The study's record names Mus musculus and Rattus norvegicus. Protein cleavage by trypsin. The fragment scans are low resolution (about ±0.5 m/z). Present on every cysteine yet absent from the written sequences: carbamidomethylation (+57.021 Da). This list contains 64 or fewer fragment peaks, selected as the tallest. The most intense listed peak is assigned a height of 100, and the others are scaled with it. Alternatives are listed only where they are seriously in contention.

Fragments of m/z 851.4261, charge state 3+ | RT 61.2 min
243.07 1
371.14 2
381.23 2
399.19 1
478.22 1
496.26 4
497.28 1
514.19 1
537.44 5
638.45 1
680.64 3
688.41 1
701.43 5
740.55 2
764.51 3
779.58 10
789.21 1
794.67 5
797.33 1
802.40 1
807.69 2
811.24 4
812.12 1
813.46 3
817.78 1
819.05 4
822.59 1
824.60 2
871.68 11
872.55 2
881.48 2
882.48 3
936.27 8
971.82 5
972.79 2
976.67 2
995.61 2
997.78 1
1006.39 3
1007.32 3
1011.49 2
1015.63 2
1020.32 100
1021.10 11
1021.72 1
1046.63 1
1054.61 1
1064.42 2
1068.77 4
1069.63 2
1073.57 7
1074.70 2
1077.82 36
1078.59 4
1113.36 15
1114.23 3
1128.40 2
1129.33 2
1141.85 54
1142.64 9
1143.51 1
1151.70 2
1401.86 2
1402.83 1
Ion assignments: y18 2+ (1020.32); y21 2+ (1141.85); y19 2+ (1077.82); y20 2+ (1113.36); y15 2+ (871.68); y13 2+ (779.58); y16 2+ (936.27); y9 (1073.57); y17 2+ (971.82); y9 2+ (537.44); y12 2+ (701.43); y22 3+ (794.67); b10 (811.24); b7-H2O (496.26); y6 (764.51); b11 (882.48); y18 3+ (680.64); b6-H2O (381.23); b16 2+ (740.55); y9 isotope (1074.70); b10 isotope (812.12); b7-H2O isotope (497.28)
Best match: GGGVGADPAEALRPACPPDYT(fo)LALR
Conf.: 80%
Lower-ranked matches: other, probability 20%
Observed mass: 2551.256 Da